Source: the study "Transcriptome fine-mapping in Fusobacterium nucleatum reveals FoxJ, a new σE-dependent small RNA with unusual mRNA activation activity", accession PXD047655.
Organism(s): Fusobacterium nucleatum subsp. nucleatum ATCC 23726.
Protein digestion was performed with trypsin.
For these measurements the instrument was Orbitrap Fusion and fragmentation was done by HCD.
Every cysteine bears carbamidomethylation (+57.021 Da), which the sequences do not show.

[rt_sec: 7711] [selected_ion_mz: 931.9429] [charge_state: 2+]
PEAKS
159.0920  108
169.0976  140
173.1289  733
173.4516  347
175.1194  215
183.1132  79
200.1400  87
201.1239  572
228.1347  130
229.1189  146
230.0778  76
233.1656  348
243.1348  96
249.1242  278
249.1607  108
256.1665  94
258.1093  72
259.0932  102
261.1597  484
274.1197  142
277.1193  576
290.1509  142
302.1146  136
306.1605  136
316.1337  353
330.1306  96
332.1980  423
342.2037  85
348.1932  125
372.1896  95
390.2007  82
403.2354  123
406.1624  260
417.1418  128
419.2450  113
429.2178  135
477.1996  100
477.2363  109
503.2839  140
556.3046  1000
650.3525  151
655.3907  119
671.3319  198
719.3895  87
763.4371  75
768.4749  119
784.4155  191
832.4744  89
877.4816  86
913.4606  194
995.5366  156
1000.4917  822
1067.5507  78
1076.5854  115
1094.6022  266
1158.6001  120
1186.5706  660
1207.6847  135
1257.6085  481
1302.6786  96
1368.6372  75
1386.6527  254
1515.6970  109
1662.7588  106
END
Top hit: TVFEEAWSEIDHIMR 99%
Mods: none; Molecular formula: C83H123N21O26S; Calculated mass: 1861.8669 Da; Mass error: +2.3 ppm; From protein: RelA/SpoT domain protein (HMPREF0397_1601, D5REG6); Protein positions: 189-203; Taxon: Fusobacterium nucleatum
Peak identities:
y4 556.3046
y8 1000.4917
a2 173.1289
y9 1186.5706
FE internal 277.1193
b2 201.1239
y10 1257.6085
FE-CO internal 249.1242
FEE internal 406.1624
y11 1386.6527
y1 175.1194
y5 671.3319
y7 913.4606
y6 784.4155
ID internal 229.1189
WS internal 274.1197
y2 306.1605
b3 348.1932
y3 419.2450
y12 1515.6970
b4 477.2363
imm(W) 159.0920
y13 1662.7588
EE internal 259.0932
FEEA internal 477.1996
EI internal 243.1348
EEA internal 330.1306
b2-H2O 183.1132
y11-H2O 1368.6372